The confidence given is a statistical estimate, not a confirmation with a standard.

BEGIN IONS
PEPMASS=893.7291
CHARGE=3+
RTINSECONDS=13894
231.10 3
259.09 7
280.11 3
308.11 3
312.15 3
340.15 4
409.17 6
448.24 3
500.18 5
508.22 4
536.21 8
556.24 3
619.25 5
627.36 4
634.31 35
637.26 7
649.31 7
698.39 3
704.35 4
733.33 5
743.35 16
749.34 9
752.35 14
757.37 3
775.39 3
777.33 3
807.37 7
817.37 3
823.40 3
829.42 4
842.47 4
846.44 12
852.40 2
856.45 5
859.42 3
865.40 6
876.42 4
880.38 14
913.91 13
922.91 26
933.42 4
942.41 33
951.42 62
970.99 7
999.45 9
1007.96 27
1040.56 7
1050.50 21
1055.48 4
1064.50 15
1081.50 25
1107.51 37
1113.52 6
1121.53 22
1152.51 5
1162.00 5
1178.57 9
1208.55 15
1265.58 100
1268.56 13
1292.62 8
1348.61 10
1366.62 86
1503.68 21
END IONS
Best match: EEVC(+57.02)FLGPDEHTGTGGLMDWAAMR
Reliability: near certain, 99%
Elemental formula: C114H171N31O38S3
Precursor error: +3.4 ppm
Share of listed intensity explained: 74%
Bonds covered: 15 of 23
Fragment annotation: a2 (231.10), b2 (259.09), C(+57.02)F-CO internal (280.11), C(+57.02)F internal (308.11), b3-H2O (340.15), y4 (448.24), b4-H2O (500.18), y5 (634.31), PDEHTG internal (637.26), y14-H2O²⁺ (743.35), y6 (749.34), y14²⁺ (752.35), y7 (880.38), y17-H2O²⁺ (913.91), y17²⁺ (922.91), y18-H2O²⁺ (942.41), y18²⁺ (951.42), y19-NH3²⁺ (999.45), y19²⁺ (1007.96), y9 (1050.50), y20²⁺ (1081.50), y10 (1107.51), y21-H2O²⁺ (1152.51), y11 (1208.55), y12 (1265.58), y13-H2O (1348.61), y13 (1366.62), y14 (1503.68)

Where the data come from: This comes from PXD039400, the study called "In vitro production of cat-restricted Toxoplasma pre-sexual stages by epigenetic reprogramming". The study covers Homo sapiens and Toxoplasma gondii RH. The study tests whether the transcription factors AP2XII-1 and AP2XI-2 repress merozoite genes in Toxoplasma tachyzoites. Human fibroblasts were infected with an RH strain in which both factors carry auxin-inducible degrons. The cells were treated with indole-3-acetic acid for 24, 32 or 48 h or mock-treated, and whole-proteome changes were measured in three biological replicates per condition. Sample conditions: strain: RH AP2XII-1 mAID / AP2XI-2 mAID; material: infected human foreskin fibroblast cells; genotype: AP2XII-1 and AP2XI-2 conditional double knockdown (auxin-inducible degron); treatment: indole-3-acetic acid (AP2 depletion); time: 48 h; medium: DMEM with 10% fetal bovine serum. Protease: trypsin. Recorded on Q Exactive HF.